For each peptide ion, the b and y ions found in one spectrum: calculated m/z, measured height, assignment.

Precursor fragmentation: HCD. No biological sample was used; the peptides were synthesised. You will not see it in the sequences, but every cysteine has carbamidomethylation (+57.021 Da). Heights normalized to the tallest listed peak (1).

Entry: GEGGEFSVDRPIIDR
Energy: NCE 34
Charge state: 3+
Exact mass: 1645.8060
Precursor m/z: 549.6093
175.119	0.284 (y1)
187.071	0.263 (b2)
244.093	0.095 (b3)
290.146	0.016 (y2)
301.114	0.011 (b4)
307.187	0.005 (y5^2+)
385.238	0.267 (y6^2+)
403.230	0.023 (y3)
442.751	0.051 (y7^2+)
492.285	0.068 (y8^2+)
516.314	0.006 (y4)
535.801	0.289 (y9^2+)
609.336	0.406 (y10^2+)
613.367	0.111 (y5)
673.857	0.081 (y11^2+)
702.367	0.148 (y12^2+)
730.878	1.000 (y13^2+)
769.468	0.011 (y6)

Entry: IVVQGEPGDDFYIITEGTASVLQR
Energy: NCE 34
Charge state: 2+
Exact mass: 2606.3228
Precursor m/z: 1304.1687
175.119	0.478 (y1)
213.160	0.829 (b2)
303.178	0.154 (y2)
312.228	0.146 (b3)
416.262	0.223 (y3)
515.330	0.084 (y4)
602.362	0.151 (y5)
673.399	0.137 (y6)
774.447	0.101 (y7)
831.468	0.808 (y8)
960.511	0.256 (y9)
1061.559	0.995 (y10)
1174.643	1.000 (y11)
1287.727	0.562 (y12)
1450.790	0.283 (y13)
1597.858	0.173 (y14)
1712.885	0.140 (y15)
1981.987	0.569 (y18)

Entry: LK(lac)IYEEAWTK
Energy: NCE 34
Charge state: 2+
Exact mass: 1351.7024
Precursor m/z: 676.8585
147.113	0.183 (y1)
248.160	0.187 (y2)
314.207	1.000 (b2)
360.202	0.037 (b5^2+)
427.292	0.133 (b3)
434.240	0.291 (y3)
505.277	0.216 (y4)
620.316	0.018 (y9^2+)
634.320	0.154 (y5)
763.362	0.209 (y6)
919.477	0.017 (b7)
926.425	0.723 (y7)
1039.510	0.840 (y8)
1239.626	0.074 (y9)

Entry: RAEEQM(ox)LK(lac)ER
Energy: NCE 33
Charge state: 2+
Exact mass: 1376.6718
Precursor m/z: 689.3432
175.119	1.000 (y1)
228.146	0.073 (b2)
304.162	0.086 (y2)
357.188	0.162 (b3)
486.231	0.253 (b4)
504.278	0.062 (y3)
614.289	0.162 (b5)
617.362	0.130 (y4)
874.409	0.220 (b7)
892.456	0.119 (y6)
1074.525	0.156 (b8)
1203.567	0.238 (b9)
1221.578	0.131 (y9)

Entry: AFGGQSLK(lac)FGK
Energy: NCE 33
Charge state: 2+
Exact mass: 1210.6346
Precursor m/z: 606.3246
147.113	0.074 (y1)
204.134	0.239 (y2)
219.113	0.286 (b2)
276.134	0.073 (b3)
333.156	0.015 (b4)
351.203	0.469 (y3)
440.250	0.014 (y7^2+)
461.214	0.011 (b5)
497.272	0.012 (y9^2+)
548.246	0.006 (b6)
551.319	0.368 (y4)
570.806	0.024 (y10^2+)
661.330	0.030 (b7)
664.403	0.159 (y5)
751.435	0.419 (y6)
879.493	0.067 (y7)
936.515	0.201 (y8)
993.536	1.000 (y9)
1140.605	0.019 (y10)

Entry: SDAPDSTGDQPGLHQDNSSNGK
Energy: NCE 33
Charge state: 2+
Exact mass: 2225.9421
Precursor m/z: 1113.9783
203.066	0.158 (b2)
318.177	0.117 (y3)
492.241	0.142 (y5)
573.215	0.182 (b6)
606.284	0.159 (y6)
721.311	0.121 (y7)
849.370	0.185 (y8)
871.390	0.159 (y17^2+)
986.429	0.266 (y9)
1070.462	1.000 (y21^2+)
1253.587	0.503 (y12)

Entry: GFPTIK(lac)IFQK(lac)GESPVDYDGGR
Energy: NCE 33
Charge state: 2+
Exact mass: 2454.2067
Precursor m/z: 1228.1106
175.119	0.128 (y1)
205.097	0.029 (b2)
232.140	0.021 (y2)
289.162	0.846 (y3)
302.150	0.037 (b3)
403.198	0.093 (b4)
404.189	0.127 (y4)
516.282	0.113 (b5)
567.252	0.732 (y5)
682.279	0.204 (y6)
716.398	0.175 (b6)
781.348	0.022 (y7)
829.482	0.075 (b7)
878.400	0.473 (y8)
965.432	0.462 (y9)
976.550	0.024 (b8)
1094.475	0.115 (y10)
1151.496	1.000 (y11)
1351.612	0.440 (y12)
1479.671	0.243 (y13)
1626.739	0.701 (y14)
1739.823	0.380 (y15)
1939.940	0.219 (y16)

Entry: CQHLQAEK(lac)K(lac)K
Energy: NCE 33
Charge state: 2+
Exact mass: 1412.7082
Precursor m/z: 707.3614
147.113	0.652 (y1)
347.229	0.573 (y2)
563.317	1.000 (y8^2+)
676.388	0.507 (y4)
747.425	0.539 (y5)
875.483	0.616 (y6)
988.567	0.786 (y7)
1125.626	0.742 (y8)

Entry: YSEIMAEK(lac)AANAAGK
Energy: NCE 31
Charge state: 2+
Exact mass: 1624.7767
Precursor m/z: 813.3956
147.113	0.417 (y1)
204.134	0.150 (y2)
251.103	0.194 (b2)
275.171	0.113 (y3)
346.208	0.156 (y4)
380.145	0.298 (b3)
401.725	0.022 (y8^2+)
460.251	0.257 (y5)
466.246	0.135 (y9^2+)
493.229	0.098 (b4)
531.289	0.149 (y6)
602.326	0.147 (y7)
688.348	0.008 (y13^2+)
731.864	0.035 (y14^2+)
802.442	1.000 (y8)
931.484	0.132 (y9)
1002.521	0.130 (y10)
1133.562	0.100 (y11)
1280.583	0.020 (b11)
1375.689	0.021 (y13)

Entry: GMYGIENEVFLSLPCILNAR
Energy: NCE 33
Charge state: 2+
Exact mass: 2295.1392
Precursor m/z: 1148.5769
175.119	0.104 (y1)
189.069	0.030 (b2)
246.156	0.053 (y2)
352.133	0.059 (b3)
360.199	0.089 (y3)
409.154	0.140 (b4)
473.283	0.125 (y4)
522.238	0.034 (b5)
586.367	0.043 (y5)
651.281	0.027 (b6)
746.398	0.039 (y6)
765.324	0.007 (b7)
843.451	1.000 (y7)
894.366	0.048 (b8)
956.535	0.292 (y8)
993.435	0.021 (b9)
1043.567	0.671 (y9)
1140.503	0.005 (b10)
1156.651	0.422 (y10)
1253.587	0.004 (b11)
1303.719	0.766 (y11)
1402.787	0.337 (y12)
1531.830	0.104 (y13)
1645.873	0.147 (y14)
1774.916	0.135 (y15)
1888.000	0.004 (y16)
1945.021	0.012 (y17)

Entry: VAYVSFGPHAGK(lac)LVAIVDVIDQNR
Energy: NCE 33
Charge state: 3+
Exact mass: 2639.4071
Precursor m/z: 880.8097
171.113	0.263 (b2)
175.119	0.509 (y1)
334.176	0.431 (b3)
417.220	0.421 (y3)
433.245	0.087 (b4)
532.247	0.295 (y4)
643.830	0.184 (b12^2+)
645.331	0.464 (y5)
700.372	0.228 (b13^2+)
744.400	0.503 (y6)
859.427	1.000 (y7)
958.478	0.912 (b9)
958.495	0.912 (y8)
1029.515	0.119 (b10)
1061.076	0.086 (y19^2+)
1071.579	0.511 (y9)
1104.592	0.159 (y20^2+)
1142.616	0.609 (y10)
1241.685	0.152 (y11)
1286.653	0.178 (b12)
1399.737	0.174 (b13)
1569.842	0.156 (b15)

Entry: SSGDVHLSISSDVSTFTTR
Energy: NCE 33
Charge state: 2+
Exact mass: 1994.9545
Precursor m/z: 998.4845
175.071	0.021 (b2)
175.119	0.173 (y1)
347.120	0.143 (b4)
377.214	0.024 (y3)
446.188	0.059 (b5)
583.247	0.393 (b6)
696.331	0.270 (b7)
712.362	0.075 (y6)
775.894	0.095 (y14^2+)
783.363	0.089 (b8)
811.431	0.239 (y7)
825.428	0.026 (y15^2+)
926.458	0.044 (y8)
983.479	0.023 (b10)
1013.490	0.108 (y9)
1100.522	0.441 (y10)
1213.606	0.220 (y11)
1300.638	1.000 (y12)
1413.722	0.405 (y13)
1550.781	0.149 (y14)